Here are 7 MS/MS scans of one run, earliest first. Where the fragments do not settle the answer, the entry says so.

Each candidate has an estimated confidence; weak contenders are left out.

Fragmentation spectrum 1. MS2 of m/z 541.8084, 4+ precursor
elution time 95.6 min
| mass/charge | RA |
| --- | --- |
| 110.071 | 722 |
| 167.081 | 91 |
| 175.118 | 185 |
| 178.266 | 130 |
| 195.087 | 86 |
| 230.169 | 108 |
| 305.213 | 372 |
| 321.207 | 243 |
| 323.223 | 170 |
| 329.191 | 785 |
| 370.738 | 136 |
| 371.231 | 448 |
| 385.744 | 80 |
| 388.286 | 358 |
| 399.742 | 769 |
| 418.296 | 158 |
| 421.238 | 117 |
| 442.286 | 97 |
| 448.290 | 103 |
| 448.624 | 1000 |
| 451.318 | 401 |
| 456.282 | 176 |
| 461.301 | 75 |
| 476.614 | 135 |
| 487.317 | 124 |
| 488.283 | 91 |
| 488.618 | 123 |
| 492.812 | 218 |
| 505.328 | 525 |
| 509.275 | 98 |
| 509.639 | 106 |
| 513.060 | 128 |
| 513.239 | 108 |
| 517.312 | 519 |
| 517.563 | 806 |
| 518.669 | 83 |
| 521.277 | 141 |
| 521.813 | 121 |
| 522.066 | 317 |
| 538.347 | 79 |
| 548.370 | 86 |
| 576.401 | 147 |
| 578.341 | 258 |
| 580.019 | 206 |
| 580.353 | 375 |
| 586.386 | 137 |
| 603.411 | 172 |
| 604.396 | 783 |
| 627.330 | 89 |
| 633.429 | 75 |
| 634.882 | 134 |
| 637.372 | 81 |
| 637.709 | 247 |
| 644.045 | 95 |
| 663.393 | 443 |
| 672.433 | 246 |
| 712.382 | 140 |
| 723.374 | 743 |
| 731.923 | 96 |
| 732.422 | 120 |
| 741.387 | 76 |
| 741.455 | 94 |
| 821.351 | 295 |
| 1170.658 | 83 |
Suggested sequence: (+304.21)-LSVHGLK(+304.21)PLDS(+79.97)PGR
ID confidence: 0.95
Calculated mass: 2163.2062 Da
Error: -0.8 ppm
Explained intensity: 68%
Interpreted peaks: 110.071 immonium H; 175.118 y1; 195.087 HG internal; 305.213 cleaved tag; 329.191 y3; 371.231 b4^2; 399.742 b5^2; 418.296 b1; 448.624 b7^3; 456.282 b6^2; 487.317 b2-18; 505.328 b2; 513.239 y5-98; 517.312 prec-98^4; 517.563 prec-98^4 isotope; 518.669 b9^3; 576.401 a3; 578.341 y8-98^2; 586.386 b3-18; 603.411 GLK(+304.21) internal; 604.396 b3; 627.330 y8^2; 634.882 y9-98^2; 663.393 y10-98^2; 672.433 b7^2; 712.382 y10^2; 723.374 y7-98; 731.923 y11-98^2; 732.422 y11-98^2 isotope; 741.455 b4; 821.351 y7

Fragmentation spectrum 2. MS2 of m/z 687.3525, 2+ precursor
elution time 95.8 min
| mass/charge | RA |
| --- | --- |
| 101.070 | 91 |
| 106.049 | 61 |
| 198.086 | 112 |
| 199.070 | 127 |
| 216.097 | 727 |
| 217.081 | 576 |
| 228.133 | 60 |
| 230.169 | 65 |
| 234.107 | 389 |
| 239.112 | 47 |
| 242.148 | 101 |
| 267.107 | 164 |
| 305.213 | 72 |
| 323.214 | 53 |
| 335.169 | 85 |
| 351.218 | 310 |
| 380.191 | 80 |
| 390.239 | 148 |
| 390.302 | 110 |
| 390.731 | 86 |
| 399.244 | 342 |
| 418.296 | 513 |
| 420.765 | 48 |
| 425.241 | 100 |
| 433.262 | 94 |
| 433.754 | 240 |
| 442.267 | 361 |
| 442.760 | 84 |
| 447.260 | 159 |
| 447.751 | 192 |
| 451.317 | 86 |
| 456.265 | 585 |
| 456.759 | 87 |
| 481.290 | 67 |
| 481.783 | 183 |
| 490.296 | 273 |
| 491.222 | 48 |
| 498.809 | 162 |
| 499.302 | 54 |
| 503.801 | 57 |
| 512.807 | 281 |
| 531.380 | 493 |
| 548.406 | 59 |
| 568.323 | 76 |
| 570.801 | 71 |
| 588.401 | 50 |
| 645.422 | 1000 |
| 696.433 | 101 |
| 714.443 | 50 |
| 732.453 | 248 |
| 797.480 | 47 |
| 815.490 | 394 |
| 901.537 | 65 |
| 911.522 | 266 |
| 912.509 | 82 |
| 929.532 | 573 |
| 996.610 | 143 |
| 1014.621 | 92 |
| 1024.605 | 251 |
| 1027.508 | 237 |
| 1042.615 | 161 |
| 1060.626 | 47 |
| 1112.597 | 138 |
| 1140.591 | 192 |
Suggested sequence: (+304.21)-ILNST(+79.97)NIQS
ID confidence: 0.98
Calculated mass: 1372.6924 Da
Error: -1.4 ppm
Explained intensity: 50%
Interpreted peaks: 101.070 immonium Q; 106.049 y1; 216.097 y2-18; 217.081 y2-17; 228.133 LN internal; 234.107 y2; 242.148 IQ internal; 305.213 cleaved tag; 390.302 a1; 418.296 b1; 531.380 b2; 645.422 b3; 714.443 b4-18; 732.453 b4; 815.490 b5-98; 929.532 b6-98; 1027.508 b6; 1042.615 b7-98; 1112.597 a7; 1140.591 b7

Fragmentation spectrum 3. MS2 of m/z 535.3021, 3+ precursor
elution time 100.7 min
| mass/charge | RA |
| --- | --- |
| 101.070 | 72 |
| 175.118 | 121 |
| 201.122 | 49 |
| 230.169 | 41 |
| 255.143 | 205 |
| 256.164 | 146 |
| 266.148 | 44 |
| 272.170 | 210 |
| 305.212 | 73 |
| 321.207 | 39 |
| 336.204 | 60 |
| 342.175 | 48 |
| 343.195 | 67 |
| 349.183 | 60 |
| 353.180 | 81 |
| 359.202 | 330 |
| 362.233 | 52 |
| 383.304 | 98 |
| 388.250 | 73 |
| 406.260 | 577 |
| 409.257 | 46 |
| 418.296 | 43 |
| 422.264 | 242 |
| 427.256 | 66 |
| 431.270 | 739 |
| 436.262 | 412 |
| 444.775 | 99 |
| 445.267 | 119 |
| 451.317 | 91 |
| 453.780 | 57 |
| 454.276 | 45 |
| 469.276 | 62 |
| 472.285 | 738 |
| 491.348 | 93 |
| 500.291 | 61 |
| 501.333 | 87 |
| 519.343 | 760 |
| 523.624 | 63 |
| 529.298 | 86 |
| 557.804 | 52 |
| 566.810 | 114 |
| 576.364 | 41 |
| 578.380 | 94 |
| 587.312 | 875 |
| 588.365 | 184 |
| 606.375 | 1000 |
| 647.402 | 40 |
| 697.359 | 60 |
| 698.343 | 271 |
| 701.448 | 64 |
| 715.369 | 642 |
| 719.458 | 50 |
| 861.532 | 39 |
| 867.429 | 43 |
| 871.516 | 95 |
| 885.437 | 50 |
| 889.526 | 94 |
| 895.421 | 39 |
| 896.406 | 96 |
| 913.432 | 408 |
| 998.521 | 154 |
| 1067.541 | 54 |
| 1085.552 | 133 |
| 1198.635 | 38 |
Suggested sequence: (+304.21)-TLLQES(+79.97)PK(+304.21)
ID confidence: 0.50
Interpreted peaks: 101.070 immonium Q; 305.212 cleaved tag; 349.183 y3-18^2; 406.260 b1; 451.317 y1; 491.348 a2; 501.333 b2-18; 519.343 b2; 529.298 prec-18^3; 697.359 y3-18; 698.343 y3-17; 715.369 y3; 861.532 a5; 871.516 b5-18; 889.526 b5; 1067.541 y6-18; 1085.552 y6; 1198.635 y7

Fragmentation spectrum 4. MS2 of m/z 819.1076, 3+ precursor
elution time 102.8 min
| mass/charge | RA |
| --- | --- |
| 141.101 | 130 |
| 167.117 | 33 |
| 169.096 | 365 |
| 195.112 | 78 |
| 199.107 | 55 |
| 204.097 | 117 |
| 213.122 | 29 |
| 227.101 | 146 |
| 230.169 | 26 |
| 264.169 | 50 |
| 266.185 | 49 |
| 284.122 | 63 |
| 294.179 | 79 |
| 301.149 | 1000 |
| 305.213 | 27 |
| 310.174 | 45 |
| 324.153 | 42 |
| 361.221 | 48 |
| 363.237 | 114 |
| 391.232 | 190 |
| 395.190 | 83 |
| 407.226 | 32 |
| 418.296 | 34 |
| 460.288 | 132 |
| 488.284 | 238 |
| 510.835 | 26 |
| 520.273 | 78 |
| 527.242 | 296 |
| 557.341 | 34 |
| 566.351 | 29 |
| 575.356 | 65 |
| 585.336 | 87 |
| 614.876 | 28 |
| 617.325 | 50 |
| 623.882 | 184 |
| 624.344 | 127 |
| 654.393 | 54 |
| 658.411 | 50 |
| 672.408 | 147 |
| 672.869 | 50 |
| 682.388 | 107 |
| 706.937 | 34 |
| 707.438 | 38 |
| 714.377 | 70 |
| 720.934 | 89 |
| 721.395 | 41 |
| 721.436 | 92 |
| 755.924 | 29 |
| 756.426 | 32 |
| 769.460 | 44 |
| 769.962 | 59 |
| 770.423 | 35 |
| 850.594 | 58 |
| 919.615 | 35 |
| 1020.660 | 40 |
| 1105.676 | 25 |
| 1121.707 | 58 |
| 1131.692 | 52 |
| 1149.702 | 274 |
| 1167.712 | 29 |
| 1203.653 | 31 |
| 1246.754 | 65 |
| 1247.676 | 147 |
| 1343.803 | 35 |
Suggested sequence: (+304.21)-LK(+304.21)S(+79.97)TEPPPPPPVPEPAN
ID confidence: 0.80
Next best: (+304.21)-LK(+304.21)ST(+79.97)EPPPPPPVPEPAN (0.20)
The fragments leave the site open.
Interpreted peaks under the best match: 141.101 PA-28 internal; 167.117 PP-28 internal; 169.096 PA internal; 195.112 PP internal; 199.107 EP-28 internal; 204.097 y2; 227.101 EP internal; 284.122 y3-17; 294.179 PPV internal; 301.149 y3; 305.213 cleaved tag; 324.153 EPP internal; 391.232 PPPV internal; 395.190 PEPA internal; 418.296 b1; 488.284 PPPPV internal; 510.835 b4-98^2; 520.273 PPVPE internal; 527.242 y5; 575.356 b5-98^2; 585.336 PPPPPV internal; 617.325 PPPVPE internal; 623.882 b6-98^2; 624.344 b5^2; 672.408 b7-98^2; 672.869 b6^2; 720.934 b8-98^2; 721.395 b7^2; 721.436 b8-98^2 isotope; 769.460 b9-98^2; 769.962 b9-98^2 isotope; 850.594 b2; 919.615 b3-98; 1020.660 b4-98; 1149.702 b5-98; 1246.754 b6-98; 1247.676 b5; 1343.803 b7-98

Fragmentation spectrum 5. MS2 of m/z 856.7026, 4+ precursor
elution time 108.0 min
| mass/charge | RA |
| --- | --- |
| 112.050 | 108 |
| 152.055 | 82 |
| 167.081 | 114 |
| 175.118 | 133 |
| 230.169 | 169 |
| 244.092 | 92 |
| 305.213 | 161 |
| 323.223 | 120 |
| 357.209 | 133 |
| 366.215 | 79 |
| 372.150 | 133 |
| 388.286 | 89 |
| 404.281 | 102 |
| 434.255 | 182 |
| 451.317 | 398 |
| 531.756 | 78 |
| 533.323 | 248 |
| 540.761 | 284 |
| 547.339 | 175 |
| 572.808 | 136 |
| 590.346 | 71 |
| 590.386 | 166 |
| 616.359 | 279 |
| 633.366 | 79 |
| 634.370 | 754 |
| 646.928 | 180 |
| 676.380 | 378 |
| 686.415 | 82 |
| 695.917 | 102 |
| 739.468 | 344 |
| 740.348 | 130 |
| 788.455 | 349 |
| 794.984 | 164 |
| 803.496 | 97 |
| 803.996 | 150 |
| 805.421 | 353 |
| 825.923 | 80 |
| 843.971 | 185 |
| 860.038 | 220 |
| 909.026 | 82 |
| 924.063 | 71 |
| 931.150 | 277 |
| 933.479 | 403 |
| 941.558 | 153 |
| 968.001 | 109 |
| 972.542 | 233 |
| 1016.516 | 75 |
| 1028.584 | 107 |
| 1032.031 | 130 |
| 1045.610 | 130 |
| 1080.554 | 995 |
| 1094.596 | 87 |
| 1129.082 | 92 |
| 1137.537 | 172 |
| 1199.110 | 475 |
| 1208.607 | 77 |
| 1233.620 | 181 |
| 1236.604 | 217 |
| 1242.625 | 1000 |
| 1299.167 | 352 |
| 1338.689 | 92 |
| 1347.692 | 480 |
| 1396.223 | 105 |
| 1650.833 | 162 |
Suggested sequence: (+304.21)-ELEEQM(+15.99)GVNEQLQGQLNS(+79.97)LK(+304.21)K(+304.21)
ID confidence: 0.95
Calculated mass: 3422.7938 Da
Error: -3.7 ppm
Explained intensity: 36%
Interpreted peaks: 305.213 cleaved tag; 372.150 NEQ internal; 434.255 b1; 451.317 y1; 547.339 b2; 590.386 y5-98^2; 646.928 y6-98^2; 676.380 b3; 695.917 y6^2; 739.468 y8-98^2; 788.455 y8^2; 803.496 y9-98^2; 803.996 y9-98^2 isotope; 805.421 b4; 843.971 y9-17^2; 860.038 y10-98^2; 909.026 y10^2; 924.063 y11-98^2; 933.479 b5; 1016.516 b6-64; 1045.610 y13-98^2; 1094.596 y13^2; 1137.537 b7; 1208.607 a8; 1236.604 b8

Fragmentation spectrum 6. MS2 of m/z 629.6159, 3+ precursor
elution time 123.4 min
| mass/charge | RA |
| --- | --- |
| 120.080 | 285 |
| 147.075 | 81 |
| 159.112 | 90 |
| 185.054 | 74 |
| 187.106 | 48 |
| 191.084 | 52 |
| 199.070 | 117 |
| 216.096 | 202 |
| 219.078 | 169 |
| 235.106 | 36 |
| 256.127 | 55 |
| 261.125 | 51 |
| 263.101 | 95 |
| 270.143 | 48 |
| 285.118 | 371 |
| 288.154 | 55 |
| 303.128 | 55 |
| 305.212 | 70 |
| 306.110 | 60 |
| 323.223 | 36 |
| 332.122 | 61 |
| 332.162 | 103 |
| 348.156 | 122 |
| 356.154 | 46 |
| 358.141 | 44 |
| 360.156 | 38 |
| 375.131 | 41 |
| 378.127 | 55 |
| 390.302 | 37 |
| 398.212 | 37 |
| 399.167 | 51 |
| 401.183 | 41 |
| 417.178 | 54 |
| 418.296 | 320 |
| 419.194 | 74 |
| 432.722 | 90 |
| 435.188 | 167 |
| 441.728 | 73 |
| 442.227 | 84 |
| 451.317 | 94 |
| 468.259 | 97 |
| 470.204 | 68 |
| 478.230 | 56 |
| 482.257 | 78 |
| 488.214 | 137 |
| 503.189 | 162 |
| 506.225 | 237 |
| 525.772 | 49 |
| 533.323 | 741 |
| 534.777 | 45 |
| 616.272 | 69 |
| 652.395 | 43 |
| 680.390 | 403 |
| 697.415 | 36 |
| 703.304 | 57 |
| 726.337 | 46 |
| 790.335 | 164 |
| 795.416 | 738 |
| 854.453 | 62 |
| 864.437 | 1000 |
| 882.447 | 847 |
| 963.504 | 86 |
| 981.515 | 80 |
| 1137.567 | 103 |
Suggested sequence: (+304.21)-IDFDSVSSIM(+15.99)ASS(+79.97)Q
ID confidence: 0.75
Next best: (+304.21)-IDFDSVSSIM(+15.99)AS(+79.97)SQ (0.10)
The fragments leave the site open.
Interpreted peaks under the best match: 120.080 immonium F; 147.075 y1; 159.112 SV-28 internal; 187.106 SV internal; 191.084 M(+15.99)A-28 internal; 216.096 y2-98; 219.078 M(+15.99)A internal; 235.106 DF-28 internal; 261.125 IM(+15.99) internal; 263.101 DF internal; 270.143 SSI-18 internal; 288.154 SSI internal; 303.128 y3-98; 305.212 cleaved tag; 306.110 M(+15.99)AS internal; 332.162 IM(+15.99)A internal; 348.156 SIM(+15.99) internal; 378.127 DFD internal; 390.302 a1; 418.296 b1; 419.194 SIM(+15.99)A internal; 435.188 SSIM(+15.99) internal; 533.323 b2; 652.395 a3; 680.390 b3; 795.416 b4; 854.453 a5; 864.437 b5-18; 882.447 b5; 963.504 b6-18; 981.515 b6; 1137.567 b8-18

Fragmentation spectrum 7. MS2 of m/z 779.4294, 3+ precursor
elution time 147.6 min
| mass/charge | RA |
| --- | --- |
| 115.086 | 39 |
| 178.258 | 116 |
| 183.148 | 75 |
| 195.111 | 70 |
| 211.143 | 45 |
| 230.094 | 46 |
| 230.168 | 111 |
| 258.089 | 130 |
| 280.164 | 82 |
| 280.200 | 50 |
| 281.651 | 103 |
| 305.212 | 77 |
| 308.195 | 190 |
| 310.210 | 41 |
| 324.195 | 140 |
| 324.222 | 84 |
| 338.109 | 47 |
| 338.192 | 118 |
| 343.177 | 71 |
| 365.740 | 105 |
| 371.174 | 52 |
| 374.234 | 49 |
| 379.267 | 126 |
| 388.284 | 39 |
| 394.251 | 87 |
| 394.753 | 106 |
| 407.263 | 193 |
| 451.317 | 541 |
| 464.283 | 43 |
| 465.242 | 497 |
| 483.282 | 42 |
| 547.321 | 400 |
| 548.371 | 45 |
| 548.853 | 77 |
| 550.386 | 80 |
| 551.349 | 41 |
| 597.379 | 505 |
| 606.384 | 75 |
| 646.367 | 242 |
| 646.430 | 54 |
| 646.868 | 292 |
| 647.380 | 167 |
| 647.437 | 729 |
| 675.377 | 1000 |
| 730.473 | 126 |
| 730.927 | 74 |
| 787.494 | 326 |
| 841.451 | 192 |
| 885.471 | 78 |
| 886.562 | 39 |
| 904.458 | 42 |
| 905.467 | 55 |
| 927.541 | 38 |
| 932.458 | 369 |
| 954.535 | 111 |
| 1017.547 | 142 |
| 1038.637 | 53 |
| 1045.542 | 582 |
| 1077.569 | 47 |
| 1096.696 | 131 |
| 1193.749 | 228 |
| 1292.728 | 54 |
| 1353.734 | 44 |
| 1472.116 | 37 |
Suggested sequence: (+304.21)-C(+57.02)PLPC(+57.02)IPPLVGT(+79.97)PVK(+304.21)
ID confidence: 0.99
Calculated mass: 2335.2694 Da
Error: -1.3 ppm
Explained intensity: 75%
Interpreted peaks: 183.148 PL-28 internal; 195.111 PP internal; 211.143 PL internal; 230.094 PC(+57.02)-28 internal; 258.089 PC(+57.02) internal; 305.212 cleaved tag; 308.195 PLP internal; 310.210 PLV internal; 324.222 y3^2; 338.109 VGT(+79.97) internal; 365.740 y4-98^2; 371.174 LPC(+57.02) internal; 394.251 y5-98^2; 407.263 PPLV internal; 451.317 y1; 464.283 PPLVG internal; 465.242 b1; 548.853 y8-98^2; 550.386 y2; 597.379 y9-98^2; 646.367 y9^2; 646.868 y9^2 isotope; 647.380 a3; 647.437 y3; 675.377 b3; 730.473 y4-98; 787.494 y5-98; 885.471 y5; 886.562 y6-98; 904.458 a5; 932.458 b5; 1017.547 a6; 1045.542 b6; 1096.696 y8-98; 1193.749 y9-98

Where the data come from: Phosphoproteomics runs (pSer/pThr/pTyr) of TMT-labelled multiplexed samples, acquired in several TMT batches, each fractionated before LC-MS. Sample conditions: fraction: 1. Digestion of the proteins employed trypsin. Acquired with HCD fragmentation.